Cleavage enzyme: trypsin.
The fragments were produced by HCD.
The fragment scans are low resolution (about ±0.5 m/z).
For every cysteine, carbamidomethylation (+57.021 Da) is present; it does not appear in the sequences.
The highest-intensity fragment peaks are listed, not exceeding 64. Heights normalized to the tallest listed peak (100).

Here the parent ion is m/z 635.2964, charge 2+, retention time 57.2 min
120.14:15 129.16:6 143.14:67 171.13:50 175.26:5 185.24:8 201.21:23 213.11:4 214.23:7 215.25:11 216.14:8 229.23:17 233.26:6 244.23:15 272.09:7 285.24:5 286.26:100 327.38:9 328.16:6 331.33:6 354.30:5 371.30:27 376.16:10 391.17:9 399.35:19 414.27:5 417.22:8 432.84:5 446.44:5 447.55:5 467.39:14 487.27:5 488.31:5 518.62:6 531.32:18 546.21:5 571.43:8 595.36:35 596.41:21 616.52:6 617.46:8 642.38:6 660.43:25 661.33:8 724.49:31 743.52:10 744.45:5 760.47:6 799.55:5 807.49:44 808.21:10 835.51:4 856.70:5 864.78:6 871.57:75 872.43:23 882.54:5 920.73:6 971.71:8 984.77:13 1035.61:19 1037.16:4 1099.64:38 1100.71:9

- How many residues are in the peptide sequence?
  A total of 11 residues.

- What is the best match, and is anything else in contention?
  - AVDIFEGM[Oxidation]M[Oxidation]PK | 99%

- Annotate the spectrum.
  286.26 → b3+
871.57 → y7+
143.14 → a2+
171.13 → b2+
1099.64 → y9+
595.36 → y5+
724.49 → y6+
371.30 → a4+
872.43 → y7+ iso1
399.35 → b4+
244.23 → y2+
120.14 → F immonium
984.77 → y8+
391.17 → y3+
1100.71 → y9+ iso1
129.16 → y1-H2O+
546.21 → b5+

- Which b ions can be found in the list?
  b2, b3, b4 and b5.

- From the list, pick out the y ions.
  y2, y3, y5, y6, y7, y8 and y9.

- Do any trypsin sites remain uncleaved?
  No site was missed.